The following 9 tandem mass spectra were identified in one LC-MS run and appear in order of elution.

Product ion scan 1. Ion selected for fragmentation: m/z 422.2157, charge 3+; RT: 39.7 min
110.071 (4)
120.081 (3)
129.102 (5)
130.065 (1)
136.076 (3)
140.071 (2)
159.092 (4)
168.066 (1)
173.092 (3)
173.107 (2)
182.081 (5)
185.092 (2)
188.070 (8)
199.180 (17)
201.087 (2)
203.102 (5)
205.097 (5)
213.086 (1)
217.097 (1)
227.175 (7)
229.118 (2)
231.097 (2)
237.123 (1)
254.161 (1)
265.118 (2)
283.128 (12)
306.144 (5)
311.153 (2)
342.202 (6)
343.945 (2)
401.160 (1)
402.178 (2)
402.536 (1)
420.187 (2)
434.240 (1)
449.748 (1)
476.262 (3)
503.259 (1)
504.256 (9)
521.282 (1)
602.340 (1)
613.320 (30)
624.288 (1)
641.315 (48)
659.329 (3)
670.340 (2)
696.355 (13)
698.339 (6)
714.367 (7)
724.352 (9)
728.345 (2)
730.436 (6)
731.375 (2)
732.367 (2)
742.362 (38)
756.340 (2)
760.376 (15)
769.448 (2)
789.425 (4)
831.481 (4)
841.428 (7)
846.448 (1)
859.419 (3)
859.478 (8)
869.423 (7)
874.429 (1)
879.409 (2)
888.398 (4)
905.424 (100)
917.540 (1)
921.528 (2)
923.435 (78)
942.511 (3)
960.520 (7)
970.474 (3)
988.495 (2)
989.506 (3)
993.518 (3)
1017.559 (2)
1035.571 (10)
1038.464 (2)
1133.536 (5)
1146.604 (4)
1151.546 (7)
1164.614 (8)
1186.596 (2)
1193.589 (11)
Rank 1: LLDPRSYHTY
ID confidence: 0.99
Other contenders: nothing close
Annotation:
m/z 110.07: imm. H
m/z 136.08: imm. Y
m/z 182.08: y1
m/z 185.09: int(DP-CO)
m/z 199.18: a2
m/z 213.09: int(DP)
m/z 227.18: b2
m/z 229.12: int(LD)
m/z 254.16: int(PR)
m/z 265.12: y2-H2O
m/z 283.13: y2
m/z 342.20: b3
m/z 402.18: y3-H2O
m/z 420.19: y3
m/z 504.26: int(PRSY)
m/z 641.32: int(PRSYH)
m/z 742.36: int(PRSYHT)
m/z 905.42: y7-H2O
m/z 923.44: y7
m/z 1038.46: y8
m/z 1133.54: y9-H2O
m/z 1151.55: y9

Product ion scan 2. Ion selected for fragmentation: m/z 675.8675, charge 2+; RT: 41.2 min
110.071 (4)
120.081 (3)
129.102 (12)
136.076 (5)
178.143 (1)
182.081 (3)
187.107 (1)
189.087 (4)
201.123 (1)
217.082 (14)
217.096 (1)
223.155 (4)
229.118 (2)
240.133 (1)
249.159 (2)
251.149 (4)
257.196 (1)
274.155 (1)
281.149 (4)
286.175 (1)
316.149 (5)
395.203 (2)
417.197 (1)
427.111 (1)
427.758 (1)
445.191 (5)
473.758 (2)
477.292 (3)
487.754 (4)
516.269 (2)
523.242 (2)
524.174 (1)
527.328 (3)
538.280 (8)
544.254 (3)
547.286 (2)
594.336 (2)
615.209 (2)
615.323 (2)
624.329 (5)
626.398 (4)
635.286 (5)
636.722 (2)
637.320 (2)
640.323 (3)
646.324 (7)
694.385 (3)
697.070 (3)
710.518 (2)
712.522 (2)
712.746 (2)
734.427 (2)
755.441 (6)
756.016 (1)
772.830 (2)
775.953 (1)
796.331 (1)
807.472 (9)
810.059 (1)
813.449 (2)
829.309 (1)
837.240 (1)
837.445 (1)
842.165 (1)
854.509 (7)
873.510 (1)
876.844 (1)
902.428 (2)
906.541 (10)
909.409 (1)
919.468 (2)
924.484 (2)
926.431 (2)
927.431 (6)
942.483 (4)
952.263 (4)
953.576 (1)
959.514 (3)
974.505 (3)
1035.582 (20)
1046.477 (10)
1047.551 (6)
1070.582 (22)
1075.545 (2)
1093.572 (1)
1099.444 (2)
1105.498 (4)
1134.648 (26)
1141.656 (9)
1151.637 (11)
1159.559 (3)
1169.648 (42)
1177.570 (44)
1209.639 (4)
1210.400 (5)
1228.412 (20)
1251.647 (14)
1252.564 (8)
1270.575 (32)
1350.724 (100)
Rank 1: SEVEVLREKVY
ID confidence: 0.99
Other contenders: nothing close
Annotation:
m/z 136.08: imm. Y
m/z 182.08: y1
m/z 189.09: a2
m/z 217.08: b2
m/z 281.15: y2
m/z 316.15: b3
m/z 417.20: a4
m/z 445.19: b4
m/z 516.27: a5
m/z 527.33: int(LREK)
m/z 538.28: y4
m/z 544.25: b5
m/z 694.39: y5
m/z 807.47: y6
m/z 813.45: b7
m/z 906.54: y7
m/z 924.48: b8-H2O
m/z 942.48: b8
m/z 1035.58: y8
m/z 1070.58: b9
m/z 1134.65: y9
m/z 1141.66: a10
m/z 1151.64: b10-H2O
m/z 1169.65: b10
m/z 1350.72: p

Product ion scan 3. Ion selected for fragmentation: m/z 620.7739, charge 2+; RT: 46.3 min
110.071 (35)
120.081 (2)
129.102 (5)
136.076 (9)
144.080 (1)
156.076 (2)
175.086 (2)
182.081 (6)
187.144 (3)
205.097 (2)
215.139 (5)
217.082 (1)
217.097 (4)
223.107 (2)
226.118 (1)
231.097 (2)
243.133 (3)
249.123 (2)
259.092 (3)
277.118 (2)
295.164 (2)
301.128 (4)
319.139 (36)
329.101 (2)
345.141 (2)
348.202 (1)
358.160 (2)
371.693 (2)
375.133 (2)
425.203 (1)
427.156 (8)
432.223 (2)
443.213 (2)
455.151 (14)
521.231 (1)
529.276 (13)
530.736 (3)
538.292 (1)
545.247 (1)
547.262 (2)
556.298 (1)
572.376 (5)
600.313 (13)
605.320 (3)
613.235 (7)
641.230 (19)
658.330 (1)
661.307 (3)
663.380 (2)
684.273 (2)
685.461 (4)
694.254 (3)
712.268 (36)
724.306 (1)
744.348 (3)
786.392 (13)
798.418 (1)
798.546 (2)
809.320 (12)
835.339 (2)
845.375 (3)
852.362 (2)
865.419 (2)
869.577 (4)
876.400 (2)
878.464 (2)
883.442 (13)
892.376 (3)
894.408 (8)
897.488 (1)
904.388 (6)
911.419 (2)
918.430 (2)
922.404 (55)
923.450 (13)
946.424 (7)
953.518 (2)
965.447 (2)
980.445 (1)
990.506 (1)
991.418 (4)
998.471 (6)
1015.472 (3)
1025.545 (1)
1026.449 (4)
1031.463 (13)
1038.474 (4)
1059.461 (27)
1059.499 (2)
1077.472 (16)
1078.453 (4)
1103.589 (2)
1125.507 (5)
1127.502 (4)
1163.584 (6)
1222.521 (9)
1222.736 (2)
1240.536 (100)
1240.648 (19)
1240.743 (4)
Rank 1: DSDHWAPIHY
ID confidence: 0.99
Other contenders: nothing close
Annotation:
m/z 110.07: imm. H
m/z 136.08: imm. Y
m/z 182.08: y1
m/z 301.13: y2-H2O
m/z 319.14: y2
m/z 348.20: int(PIH)
m/z 427.16: a4
m/z 432.22: y3
m/z 455.15: b4
m/z 521.23: b9-H2O++
m/z 529.28: y4
m/z 600.31: y5
m/z 613.24: a5
m/z 641.23: b5
m/z 684.27: a6
m/z 694.25: b6-H2O
m/z 712.27: b6
m/z 786.39: y6
m/z 809.32: b7
m/z 894.41: a8
m/z 904.39: b8-H2O
m/z 922.40: b8
m/z 923.45: y7
m/z 1031.46: a9
m/z 1038.47: y8
m/z 1059.46: b9
m/z 1125.51: y9
m/z 1240.54: p

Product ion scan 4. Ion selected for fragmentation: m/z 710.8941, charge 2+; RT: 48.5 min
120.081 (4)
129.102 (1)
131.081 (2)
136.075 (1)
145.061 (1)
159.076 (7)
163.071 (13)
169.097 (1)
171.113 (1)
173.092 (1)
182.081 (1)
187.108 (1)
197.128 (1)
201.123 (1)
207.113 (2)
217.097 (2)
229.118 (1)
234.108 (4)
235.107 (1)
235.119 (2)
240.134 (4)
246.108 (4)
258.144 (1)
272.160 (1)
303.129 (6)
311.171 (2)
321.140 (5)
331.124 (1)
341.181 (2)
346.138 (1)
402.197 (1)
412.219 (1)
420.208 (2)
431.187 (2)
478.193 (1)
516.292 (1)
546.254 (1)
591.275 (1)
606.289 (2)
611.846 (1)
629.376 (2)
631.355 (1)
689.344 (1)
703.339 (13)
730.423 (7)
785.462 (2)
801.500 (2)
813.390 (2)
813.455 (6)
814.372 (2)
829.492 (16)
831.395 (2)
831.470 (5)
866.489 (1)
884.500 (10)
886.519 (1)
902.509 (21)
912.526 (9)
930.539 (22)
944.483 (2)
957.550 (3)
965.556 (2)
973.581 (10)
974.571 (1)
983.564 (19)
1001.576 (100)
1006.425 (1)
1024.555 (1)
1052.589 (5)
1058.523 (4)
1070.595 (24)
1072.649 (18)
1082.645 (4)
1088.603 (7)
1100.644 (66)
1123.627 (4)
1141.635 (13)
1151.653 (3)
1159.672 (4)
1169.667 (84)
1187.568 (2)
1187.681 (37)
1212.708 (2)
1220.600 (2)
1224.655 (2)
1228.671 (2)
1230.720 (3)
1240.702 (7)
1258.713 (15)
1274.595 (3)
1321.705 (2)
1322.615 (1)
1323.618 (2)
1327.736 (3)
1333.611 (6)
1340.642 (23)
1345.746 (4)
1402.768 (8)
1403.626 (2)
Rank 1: VPYRITVTAVSASG
ID confidence: 0.99
Other contenders: nothing close
Annotation:
m/z 131.08: int(SA-CO)
m/z 136.08: imm. Y
m/z 145.06: y2-H2O
m/z 159.08: int(SA)
m/z 163.07: y2
m/z 169.10: int(VS-H2O)
m/z 171.11: int(AV)
m/z 173.09: int(TA)
m/z 187.11: int(VS)
m/z 197.13: b2
m/z 201.12: int(TV)
m/z 234.11: y3
m/z 240.13: int(AVS-H2O)
m/z 246.11: int(SAS)
m/z 258.14: int(AVS)
m/z 272.16: int(VTA)
m/z 303.13: y4-H2O
m/z 321.14: y4
m/z 402.20: y5-H2O
m/z 420.21: y5
m/z 516.29: b4
m/z 629.38: b5
m/z 631.36: int(PYRIT)
m/z 730.42: b6
m/z 801.50: a7
m/z 829.49: b7
m/z 912.53: b8-H2O
m/z 930.54: b8
m/z 973.58: a9
m/z 983.56: b9-H2O
m/z 1001.58: b9
m/z 1072.65: a10
m/z 1100.64: b10
m/z 1169.67: b11-H2O
m/z 1187.68: b11
m/z 1224.66: y12
m/z 1230.72: a12
m/z 1240.70: b12-H2O
m/z 1258.71: b12
m/z 1321.71: y13
m/z 1327.74: b13-H2O
m/z 1345.75: b13
Another precursor seems to contribute: FSENLQPHISSY (2+, m/z 711.34): y1 182.08, b2 235.11, b4 478.19, b5 591.28, y5 606.29, y6 703.34, y7 831.40, y8 944.48, y9 1058.52, y10 1187.57, y11 1274.60

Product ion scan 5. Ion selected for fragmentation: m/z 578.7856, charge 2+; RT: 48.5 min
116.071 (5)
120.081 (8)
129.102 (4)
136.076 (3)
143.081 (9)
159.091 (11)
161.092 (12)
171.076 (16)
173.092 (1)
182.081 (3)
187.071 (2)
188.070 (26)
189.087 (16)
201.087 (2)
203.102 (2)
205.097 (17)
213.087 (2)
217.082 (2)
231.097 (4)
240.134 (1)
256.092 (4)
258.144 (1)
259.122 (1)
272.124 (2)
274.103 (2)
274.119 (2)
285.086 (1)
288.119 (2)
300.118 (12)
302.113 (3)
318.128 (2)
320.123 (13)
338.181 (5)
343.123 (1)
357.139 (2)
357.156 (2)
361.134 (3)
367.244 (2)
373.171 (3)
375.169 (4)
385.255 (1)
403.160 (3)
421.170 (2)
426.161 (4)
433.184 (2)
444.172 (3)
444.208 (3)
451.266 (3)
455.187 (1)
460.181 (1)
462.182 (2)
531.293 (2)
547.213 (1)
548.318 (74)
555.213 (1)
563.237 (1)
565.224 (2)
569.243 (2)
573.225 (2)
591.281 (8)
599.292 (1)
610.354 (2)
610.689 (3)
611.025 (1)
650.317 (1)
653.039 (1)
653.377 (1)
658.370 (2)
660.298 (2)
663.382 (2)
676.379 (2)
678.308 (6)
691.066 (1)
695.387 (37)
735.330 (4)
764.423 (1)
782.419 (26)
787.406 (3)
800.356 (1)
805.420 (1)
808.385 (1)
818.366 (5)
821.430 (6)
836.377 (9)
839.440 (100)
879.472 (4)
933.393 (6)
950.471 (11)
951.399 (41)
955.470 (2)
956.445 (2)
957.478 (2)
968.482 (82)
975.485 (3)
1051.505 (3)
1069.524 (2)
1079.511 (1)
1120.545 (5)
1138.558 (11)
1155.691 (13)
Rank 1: STEGSFPLRY
ID confidence: 0.99
Other contenders: nothing close
Annotation:
m/z 120.08: imm. F
m/z 136.08: imm. Y
m/z 161.09: a2
m/z 171.08: b2-H2O
m/z 182.08: y1
m/z 187.07: int(EG)
m/z 189.09: b2
m/z 203.10: int(TE-CO)
m/z 213.09: int(TE-H2O)
m/z 231.10: int(TE)
m/z 256.09: int(EGS-H2O)
m/z 274.10: int(EGS)
m/z 288.12: int(TEG)
m/z 300.12: b3-H2O
m/z 318.13: b3
m/z 338.18: y2
m/z 357.14: b4-H2O
m/z 367.24: int(PLR)
m/z 421.17: int(EGSF)
m/z 444.17: b5-H2O
m/z 451.27: y3
m/z 462.18: b5
m/z 531.29: y4-NH3
m/z 548.32: y4
m/z 695.39: y5
m/z 782.42: y6
m/z 821.43: y7-H2O
m/z 839.44: y7
m/z 950.47: y8-H2O
m/z 957.48: b9-H2O
m/z 968.48: y8
m/z 975.49: b9
m/z 1069.52: y9

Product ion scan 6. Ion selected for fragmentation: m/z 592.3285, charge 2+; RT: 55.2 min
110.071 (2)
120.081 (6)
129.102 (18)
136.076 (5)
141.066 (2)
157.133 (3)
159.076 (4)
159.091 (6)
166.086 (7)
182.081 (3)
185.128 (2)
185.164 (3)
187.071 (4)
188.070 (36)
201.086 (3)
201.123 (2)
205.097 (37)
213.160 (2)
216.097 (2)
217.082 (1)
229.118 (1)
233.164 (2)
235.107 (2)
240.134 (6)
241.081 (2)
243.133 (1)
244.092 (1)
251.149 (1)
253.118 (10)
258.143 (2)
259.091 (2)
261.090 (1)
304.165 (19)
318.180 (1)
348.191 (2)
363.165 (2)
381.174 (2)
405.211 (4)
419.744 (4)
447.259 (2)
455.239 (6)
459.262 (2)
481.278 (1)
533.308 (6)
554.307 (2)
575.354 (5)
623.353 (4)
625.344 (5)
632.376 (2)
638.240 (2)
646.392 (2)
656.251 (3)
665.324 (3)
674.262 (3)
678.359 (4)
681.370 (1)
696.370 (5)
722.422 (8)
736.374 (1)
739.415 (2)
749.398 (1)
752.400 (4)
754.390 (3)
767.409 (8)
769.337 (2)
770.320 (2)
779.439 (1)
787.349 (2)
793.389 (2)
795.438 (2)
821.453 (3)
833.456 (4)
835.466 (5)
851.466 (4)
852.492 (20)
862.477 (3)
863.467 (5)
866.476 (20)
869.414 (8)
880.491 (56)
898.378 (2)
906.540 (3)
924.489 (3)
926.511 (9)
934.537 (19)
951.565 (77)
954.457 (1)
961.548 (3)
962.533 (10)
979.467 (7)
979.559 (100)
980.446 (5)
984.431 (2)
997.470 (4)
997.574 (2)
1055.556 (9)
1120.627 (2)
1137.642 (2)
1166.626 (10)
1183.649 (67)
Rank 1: KEFKYALVW
ID confidence: 0.99
Other contenders: nothing close
Annotation:
m/z 120.08: imm. F
m/z 136.08: imm. Y
m/z 157.13: int(AL-CO)
m/z 159.09: imm. W
m/z 185.13: int(AL)
m/z 185.16: int(LV-CO)
m/z 205.10: y1
m/z 213.16: int(LV)
m/z 235.11: int(YA)
m/z 240.13: b2-H2O
m/z 258.14: b2
m/z 304.17: y2
m/z 348.19: int(YAL)
m/z 405.21: b3
m/z 447.26: int(YALV)
m/z 481.28: b8-H2O++
m/z 533.31: b4
m/z 678.36: b5-H2O
m/z 696.37: b5
m/z 739.42: a6
m/z 749.40: b6-H2O
m/z 767.41: b6
m/z 779.44: y6
m/z 852.49: a7
m/z 862.48: b7-H2O
m/z 863.47: b7-NH3
m/z 880.49: b7
m/z 926.51: y7
m/z 951.57: a8
m/z 961.55: b8-H2O
m/z 962.53: b8-NH3
m/z 979.56: b8
m/z 1055.56: y8
m/z 1183.65: p

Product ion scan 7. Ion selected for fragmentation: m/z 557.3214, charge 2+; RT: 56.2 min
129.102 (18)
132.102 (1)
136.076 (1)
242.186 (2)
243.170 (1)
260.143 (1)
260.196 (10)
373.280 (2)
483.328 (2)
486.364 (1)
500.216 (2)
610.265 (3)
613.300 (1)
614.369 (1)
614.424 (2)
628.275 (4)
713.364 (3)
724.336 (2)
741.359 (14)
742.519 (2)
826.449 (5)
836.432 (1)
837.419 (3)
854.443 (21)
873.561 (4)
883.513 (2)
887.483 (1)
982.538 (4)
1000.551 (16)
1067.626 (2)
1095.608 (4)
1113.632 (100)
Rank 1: [Gln->pyro-Glu]-QEMKQIIKI
ID confidence: 0.99
Other contenders: nothing close
Annotation:
m/z 132.10: y1
m/z 242.19: y2-H2O
m/z 243.17: y2-NH3
m/z 260.20: y2
m/z 373.28: y3
m/z 483.33: int(KQII)
m/z 486.36: y4
m/z 500.22: b4
m/z 610.27: b5-H2O
m/z 614.42: y5
m/z 628.28: b5
m/z 713.36: a6
m/z 724.34: b6-NH3
m/z 741.36: b6
m/z 742.52: y6
m/z 826.45: a7
m/z 836.43: b7-H2O
m/z 837.42: b7-NH3
m/z 854.44: b7
m/z 873.56: y7
m/z 982.54: b8
m/z 1113.63: p

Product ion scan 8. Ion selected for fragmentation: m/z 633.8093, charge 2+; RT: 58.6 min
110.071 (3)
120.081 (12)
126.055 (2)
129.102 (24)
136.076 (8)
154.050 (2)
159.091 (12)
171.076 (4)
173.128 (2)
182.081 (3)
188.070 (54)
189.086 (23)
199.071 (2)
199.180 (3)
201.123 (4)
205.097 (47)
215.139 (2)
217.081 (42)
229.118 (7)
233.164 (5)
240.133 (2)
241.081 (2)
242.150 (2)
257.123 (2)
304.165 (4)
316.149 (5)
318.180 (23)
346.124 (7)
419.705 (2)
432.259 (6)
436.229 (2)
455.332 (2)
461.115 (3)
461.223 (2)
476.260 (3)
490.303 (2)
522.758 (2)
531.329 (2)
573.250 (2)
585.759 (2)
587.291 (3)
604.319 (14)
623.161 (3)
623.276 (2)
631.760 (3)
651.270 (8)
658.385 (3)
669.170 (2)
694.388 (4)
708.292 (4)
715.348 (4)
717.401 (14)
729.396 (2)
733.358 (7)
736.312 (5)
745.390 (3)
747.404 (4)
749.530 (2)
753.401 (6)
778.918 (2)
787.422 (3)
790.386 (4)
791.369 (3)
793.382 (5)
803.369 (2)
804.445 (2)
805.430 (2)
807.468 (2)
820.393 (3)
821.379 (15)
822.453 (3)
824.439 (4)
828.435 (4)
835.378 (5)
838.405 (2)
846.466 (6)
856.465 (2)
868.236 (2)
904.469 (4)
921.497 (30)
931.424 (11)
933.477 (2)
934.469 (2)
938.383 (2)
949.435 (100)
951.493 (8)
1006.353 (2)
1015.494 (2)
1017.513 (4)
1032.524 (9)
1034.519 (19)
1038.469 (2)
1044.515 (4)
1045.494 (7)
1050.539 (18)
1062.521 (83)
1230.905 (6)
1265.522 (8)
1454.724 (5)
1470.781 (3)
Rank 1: SEEPAHGLQLW
ID confidence: 0.99
Other contenders: nothing close
Annotation:
m/z 110.07: imm. H
m/z 159.09: imm. W
m/z 189.09: a2
m/z 199.07: b2-H2O
m/z 205.10: y1
m/z 217.08: b2
m/z 242.15: int(LQ)
m/z 318.18: y2
m/z 346.12: b3
m/z 436.23: int(HGLQ)
m/z 476.26: int(PAHGL)
m/z 522.76: b10-H2O++
m/z 604.32: int(PAHGLQ)
m/z 623.28: a6
m/z 651.27: b6
m/z 708.29: b7
m/z 753.40: y6
m/z 793.38: a8
m/z 803.37: b8-H2O
m/z 821.38: b8
m/z 824.44: y7
m/z 904.47: y8-NH3
m/z 921.50: y8
m/z 931.42: b9-H2O
m/z 949.44: b9
m/z 1032.52: y9-H2O
m/z 1034.52: a10
m/z 1044.52: b10-H2O
m/z 1045.49: b10-NH3
m/z 1050.54: y9
m/z 1062.52: b10
Another precursor seems to contribute: SEVEQYVKVW (2+, m/z 633.82): y2 304.17, b3 316.15, y3 432.26, y4 531.33, b5 573.25, y5 694.39, b6 736.31, y6 822.45, b7 835.38, y7 951.49

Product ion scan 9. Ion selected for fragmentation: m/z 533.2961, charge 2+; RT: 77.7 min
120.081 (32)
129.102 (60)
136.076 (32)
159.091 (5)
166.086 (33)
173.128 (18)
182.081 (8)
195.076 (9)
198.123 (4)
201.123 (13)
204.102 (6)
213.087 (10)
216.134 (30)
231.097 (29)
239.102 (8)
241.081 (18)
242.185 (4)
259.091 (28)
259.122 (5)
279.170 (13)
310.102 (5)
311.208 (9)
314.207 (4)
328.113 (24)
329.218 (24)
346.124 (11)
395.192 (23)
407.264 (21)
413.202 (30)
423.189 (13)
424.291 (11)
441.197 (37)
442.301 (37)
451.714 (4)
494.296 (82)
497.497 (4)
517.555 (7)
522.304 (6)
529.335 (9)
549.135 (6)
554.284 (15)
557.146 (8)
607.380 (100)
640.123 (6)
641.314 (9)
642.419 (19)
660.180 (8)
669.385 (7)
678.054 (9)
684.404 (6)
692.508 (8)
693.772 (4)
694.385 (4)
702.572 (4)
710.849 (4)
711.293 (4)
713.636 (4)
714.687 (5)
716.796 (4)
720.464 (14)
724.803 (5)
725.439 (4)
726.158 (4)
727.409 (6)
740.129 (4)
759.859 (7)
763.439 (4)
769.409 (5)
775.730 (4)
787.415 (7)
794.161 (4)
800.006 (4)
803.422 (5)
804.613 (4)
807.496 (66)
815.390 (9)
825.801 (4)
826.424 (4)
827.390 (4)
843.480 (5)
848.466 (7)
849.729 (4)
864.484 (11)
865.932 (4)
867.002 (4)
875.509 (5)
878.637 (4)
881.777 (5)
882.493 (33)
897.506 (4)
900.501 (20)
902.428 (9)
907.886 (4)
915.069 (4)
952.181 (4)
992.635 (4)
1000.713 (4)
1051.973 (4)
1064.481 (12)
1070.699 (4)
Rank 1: EESLLSKLF
ID confidence: 0.99
Other contenders: nothing close
Annotation:
m/z 120.08: imm. F
m/z 166.09: y1
m/z 173.13: int(SL-CO)
m/z 198.12: int(SK-H2O)
m/z 201.12: int(SL)
m/z 216.13: int(SK)
m/z 231.10: a2
m/z 241.08: b2-H2O
m/z 242.19: int(KL)
m/z 259.09: b2
m/z 279.17: y2
m/z 311.21: int(LSK-H2O)
m/z 314.21: int(SLL)
m/z 328.11: b3-H2O
m/z 329.22: int(LSK)
m/z 346.12: b3
m/z 407.26: y3
m/z 441.20: b4-H2O
m/z 442.30: int(LLSK)
m/z 494.30: y4
m/z 554.28: b5-H2O
m/z 607.38: y5
m/z 641.31: b6-H2O
m/z 720.46: y6
m/z 769.41: b7-H2O
m/z 787.42: b7
m/z 807.50: y7
m/z 882.49: b8-H2O
m/z 900.50: b8

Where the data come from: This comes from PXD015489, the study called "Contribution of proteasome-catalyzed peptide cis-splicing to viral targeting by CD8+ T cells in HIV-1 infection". Organism(s): Homo sapiens. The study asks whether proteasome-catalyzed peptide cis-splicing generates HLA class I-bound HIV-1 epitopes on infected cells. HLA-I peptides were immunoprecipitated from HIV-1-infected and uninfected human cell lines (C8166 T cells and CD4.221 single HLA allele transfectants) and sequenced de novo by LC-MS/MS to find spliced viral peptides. Cells lysed, HLA-I complexes immunoprecipitated with W6/32, peptides acid-eluted, RP-HPLC fractionated (odd/even pools without beta2-microglobulin), label-free LC-MS/MS on Orbitrap Fusion Lumos with de novo sequencing. The sample: strain: C8166; material: T cell line cells; treatment: uninfected; extract: HLA class I-bound peptides (W6/32 immunoprecipitation). Note that the peptides were measured with no protease digestion. The spectra were recorded on Orbitrap Fusion Lumos.